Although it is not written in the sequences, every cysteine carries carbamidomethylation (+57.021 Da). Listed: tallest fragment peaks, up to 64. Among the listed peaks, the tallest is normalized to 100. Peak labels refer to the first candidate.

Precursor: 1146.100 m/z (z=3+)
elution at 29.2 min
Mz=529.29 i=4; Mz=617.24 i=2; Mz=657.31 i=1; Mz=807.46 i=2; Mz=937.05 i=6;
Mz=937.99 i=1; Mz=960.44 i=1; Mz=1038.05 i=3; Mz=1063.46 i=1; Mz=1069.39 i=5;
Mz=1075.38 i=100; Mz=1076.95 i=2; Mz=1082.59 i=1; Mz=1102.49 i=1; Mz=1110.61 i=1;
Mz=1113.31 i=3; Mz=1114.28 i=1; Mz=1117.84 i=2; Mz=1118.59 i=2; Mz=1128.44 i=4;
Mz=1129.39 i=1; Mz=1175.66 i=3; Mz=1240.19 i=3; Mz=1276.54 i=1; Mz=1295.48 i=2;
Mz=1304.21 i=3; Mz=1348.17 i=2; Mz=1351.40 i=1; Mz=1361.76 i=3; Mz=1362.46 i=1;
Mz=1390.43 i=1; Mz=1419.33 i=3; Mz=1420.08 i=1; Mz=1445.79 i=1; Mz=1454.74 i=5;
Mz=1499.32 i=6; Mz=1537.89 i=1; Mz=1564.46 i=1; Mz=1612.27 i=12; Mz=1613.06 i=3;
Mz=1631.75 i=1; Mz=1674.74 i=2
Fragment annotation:
529.29: y4
937.05: y16++
1038.05: y18++ +SD
1175.66: y20++ +DC
1240.19: y21++ +E
1304.21: y22++ +Q
1361.76: y23++ +D
1419.33: y24++ +D
1499.32: y25++ +C
1612.27: y27++ +PE
1075.38: y27+++
1113.31: y28+++ +N
1454.74: b25++
Interpretation: VNPECDDQEDCSDGSDEAHCECGLQPAWR
Conf.: 0.99
Elemental formula: C134H198N42O57S4
Explained intensity: 76%
Bonds covered: 11 of 28
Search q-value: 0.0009
Residues the ladder does not order: P3-E4, D10-C11, S12-D13, G14-Q25, P26-R29

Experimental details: Experimental condition: run type: standard; material: synthetic tryptic peptide pool. Fragment spectra were generated by CID and measured on Orbitrap Fusion ETD. Fragment m/z values are accurate only to about 0.5. The peptides are synthetic standards.